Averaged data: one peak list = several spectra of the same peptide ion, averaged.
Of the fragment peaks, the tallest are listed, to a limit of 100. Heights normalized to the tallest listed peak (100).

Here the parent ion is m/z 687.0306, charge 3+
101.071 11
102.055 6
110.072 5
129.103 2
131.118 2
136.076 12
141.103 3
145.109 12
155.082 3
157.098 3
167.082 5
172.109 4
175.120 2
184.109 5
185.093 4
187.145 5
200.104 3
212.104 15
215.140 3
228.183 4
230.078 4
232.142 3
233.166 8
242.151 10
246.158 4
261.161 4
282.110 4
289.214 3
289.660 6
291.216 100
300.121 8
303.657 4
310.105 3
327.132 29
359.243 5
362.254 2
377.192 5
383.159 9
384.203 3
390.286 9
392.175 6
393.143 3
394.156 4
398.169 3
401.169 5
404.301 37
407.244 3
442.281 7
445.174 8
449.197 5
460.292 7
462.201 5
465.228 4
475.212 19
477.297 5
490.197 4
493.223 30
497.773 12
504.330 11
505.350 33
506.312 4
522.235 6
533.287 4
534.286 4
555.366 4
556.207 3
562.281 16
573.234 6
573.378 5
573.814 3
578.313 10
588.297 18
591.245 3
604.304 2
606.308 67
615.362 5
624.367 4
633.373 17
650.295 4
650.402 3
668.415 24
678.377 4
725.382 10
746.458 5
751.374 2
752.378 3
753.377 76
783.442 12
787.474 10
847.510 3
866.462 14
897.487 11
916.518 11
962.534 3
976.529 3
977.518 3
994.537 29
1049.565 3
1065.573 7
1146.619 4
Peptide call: [+144.1021]-SC[+57.0215]TIFIQAPNDYTIK[+144.1021] [confident]
Modified residues: an iTRAQ 4-plex tag on the N-terminus, carbamidomethylation on C2 and an iTRAQ 4-plex tag on K15 | Elemental formula: C87[13C]6H147N21[15N]2O27S | Calculated monoisotopic mass: 2058.0699 Da | Matched intensity: 66% | Bonds covered: 14 of 14 | Order taken from the database: none
What each peak is: 101.071 imm Q | 136.076 imm Y | 145.109 tag ion | 172.109 internal QA-CO | 184.109 internal PN-CO | 187.145 internal TI-CO | 200.104 internal QA | 212.104 internal PN | 215.140 internal TI | 230.078 internal ND | 232.142 b(1) | 233.166 internal IF-CO | 242.151 internal IQ | 261.161 internal IF | 291.216 y(1) | 327.132 internal PND | 392.175 b(2) | 393.143 internal NDY | 398.169 internal APND | 404.301 y(2) | 465.228 a(3) | 475.212 b(3)-H2O | 490.197 internal PNDY | 493.223 b(3) | 497.773 y(7) 2+ | 505.350 y(3) | 522.235 internal C[+57.0215]TIF | 533.287 y(8) 2+ | 578.313 a(4) | 588.297 b(4)-H2O | 591.245 internal PNDYT | 606.308 b(4) | 650.402 y(4)-H2O | 668.415 y(4) | 725.382 a(5) | 753.377 b(5) | 783.442 y(5) | 866.462 b(6) | 897.487 y(6)

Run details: Taxon: Plasmodium falciparum. Peptide fragmentation: HCD.